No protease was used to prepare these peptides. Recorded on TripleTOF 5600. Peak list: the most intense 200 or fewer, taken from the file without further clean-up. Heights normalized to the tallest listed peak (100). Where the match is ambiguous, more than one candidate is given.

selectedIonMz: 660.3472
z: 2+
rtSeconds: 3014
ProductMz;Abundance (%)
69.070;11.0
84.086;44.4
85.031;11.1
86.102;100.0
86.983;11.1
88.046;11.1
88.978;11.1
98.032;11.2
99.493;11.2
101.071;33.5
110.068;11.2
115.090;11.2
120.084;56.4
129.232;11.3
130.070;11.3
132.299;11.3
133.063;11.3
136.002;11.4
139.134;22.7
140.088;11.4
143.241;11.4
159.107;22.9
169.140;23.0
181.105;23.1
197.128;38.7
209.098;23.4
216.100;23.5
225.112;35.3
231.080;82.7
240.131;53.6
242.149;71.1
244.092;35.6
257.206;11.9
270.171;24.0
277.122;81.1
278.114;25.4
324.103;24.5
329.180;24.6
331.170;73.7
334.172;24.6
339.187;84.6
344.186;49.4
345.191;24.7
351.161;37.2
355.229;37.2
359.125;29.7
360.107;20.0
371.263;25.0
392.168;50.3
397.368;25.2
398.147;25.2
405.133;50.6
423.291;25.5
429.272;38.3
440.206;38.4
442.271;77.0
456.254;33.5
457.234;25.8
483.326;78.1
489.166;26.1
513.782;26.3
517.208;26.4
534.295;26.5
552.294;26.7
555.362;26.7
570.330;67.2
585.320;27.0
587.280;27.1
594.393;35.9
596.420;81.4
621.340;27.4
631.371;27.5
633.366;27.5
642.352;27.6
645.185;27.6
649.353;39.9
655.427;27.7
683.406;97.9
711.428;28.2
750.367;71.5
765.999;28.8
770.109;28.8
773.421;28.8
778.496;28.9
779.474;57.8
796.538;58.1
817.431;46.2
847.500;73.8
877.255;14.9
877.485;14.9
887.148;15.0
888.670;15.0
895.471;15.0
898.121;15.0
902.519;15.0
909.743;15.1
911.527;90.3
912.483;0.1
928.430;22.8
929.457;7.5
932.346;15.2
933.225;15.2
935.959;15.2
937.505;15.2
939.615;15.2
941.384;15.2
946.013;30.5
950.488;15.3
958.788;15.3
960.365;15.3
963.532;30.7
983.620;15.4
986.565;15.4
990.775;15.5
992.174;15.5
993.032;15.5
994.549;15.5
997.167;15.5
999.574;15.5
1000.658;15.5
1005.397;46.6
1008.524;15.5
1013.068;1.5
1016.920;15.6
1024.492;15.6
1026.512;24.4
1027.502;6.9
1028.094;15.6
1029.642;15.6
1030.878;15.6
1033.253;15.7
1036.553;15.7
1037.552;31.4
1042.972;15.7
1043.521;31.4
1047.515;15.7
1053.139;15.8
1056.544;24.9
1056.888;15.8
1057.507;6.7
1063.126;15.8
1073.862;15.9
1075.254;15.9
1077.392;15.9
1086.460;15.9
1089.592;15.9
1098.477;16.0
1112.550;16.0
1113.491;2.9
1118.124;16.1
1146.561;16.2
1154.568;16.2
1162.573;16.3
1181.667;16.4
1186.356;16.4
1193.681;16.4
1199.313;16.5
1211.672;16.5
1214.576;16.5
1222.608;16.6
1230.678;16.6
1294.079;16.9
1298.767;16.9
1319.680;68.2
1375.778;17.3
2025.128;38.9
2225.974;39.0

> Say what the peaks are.
101.071 = imm Q; 120.084 = imm F; 277.122 = y2-NH3; 329.180 = b3; 442.271 = b4; 513.782 = b9(2+); 570.330 = b5; 683.406 = b6; 750.367 = y6; 778.496 = b7-H2O; 779.474 = b7-NH3; 911.527 = b8; 1008.524 = b9-H2O

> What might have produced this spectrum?
1. AEKLQLIDDQF (confidence 98%)

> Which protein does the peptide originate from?
Centriole and centriolar satellite protein OFD1 (OFD1, O75665), residues 173 to 183.

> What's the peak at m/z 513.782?
The signal at m/z 513.782 corresponds to b9(2+), namely the first 9 residues (AEKLQLIDD), charge 2+.